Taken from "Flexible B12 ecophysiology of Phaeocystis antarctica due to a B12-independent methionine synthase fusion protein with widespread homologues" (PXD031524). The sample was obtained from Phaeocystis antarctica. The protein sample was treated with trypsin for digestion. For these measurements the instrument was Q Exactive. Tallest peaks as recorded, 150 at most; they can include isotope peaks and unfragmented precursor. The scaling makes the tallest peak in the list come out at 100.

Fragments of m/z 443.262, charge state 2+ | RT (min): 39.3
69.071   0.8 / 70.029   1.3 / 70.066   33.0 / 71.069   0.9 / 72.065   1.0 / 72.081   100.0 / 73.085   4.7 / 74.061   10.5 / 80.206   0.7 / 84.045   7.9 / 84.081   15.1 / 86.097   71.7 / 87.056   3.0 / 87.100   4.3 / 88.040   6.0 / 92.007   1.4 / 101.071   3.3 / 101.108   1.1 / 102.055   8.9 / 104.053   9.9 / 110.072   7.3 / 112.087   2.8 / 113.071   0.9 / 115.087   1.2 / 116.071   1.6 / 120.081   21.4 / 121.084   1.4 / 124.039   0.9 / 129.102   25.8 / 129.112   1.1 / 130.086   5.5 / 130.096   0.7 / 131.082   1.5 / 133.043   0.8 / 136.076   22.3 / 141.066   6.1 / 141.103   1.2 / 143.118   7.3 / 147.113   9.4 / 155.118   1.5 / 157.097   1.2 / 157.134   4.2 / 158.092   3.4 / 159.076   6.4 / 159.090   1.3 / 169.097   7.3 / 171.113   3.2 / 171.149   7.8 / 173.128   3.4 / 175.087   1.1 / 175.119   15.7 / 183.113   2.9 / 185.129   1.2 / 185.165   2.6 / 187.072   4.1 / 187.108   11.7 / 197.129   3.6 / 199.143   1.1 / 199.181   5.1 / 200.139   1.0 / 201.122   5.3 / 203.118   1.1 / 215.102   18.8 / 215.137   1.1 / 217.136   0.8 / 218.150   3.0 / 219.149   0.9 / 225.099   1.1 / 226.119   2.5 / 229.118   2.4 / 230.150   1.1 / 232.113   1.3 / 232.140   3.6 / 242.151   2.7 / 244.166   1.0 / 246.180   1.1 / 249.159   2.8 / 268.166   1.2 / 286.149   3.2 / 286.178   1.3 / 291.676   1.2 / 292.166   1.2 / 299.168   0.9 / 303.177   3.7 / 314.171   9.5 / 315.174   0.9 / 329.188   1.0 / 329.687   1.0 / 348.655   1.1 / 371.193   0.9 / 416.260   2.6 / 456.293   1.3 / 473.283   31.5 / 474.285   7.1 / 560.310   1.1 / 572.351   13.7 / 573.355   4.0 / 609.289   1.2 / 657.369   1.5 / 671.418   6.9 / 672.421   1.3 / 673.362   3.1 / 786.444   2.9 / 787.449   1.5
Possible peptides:
#1 VDVVGLAGR, probability 0.99
Intensity explained: 60%
Identified fragments:
72.081  immonium V
73.085  immonium V isotope
86.097  immonium L/I
87.100  immonium L/I isotope
88.040  immonium D
112.087  immonium R-NH3
129.102  int(VG-CO)
129.112  immonium R
143.118  int(GL-CO)
157.097  int(VG)
157.134  int(LA-CO)
158.092  y1-NH3+
171.113  int(GL)
171.149  int(VV-CO)
175.119  y1+
185.129  int(LA)
187.108  a2+
199.143  int(VV)
215.102  b2+
232.140  y2+
242.151  int(GLA)
286.149  y3-NH3+
286.178  a3+
299.168  int(GLAG)
303.177  y3+
314.171  b3+
315.174  b3+ isotope
371.193  int(DVVG)
416.260  y4+
473.283  y5+
474.285  y5+ isotope
572.351  y6+
573.355  y6+ isotope
671.418  y7+
672.421  y7+ isotope
786.444  y8+
787.449  y8+ isotope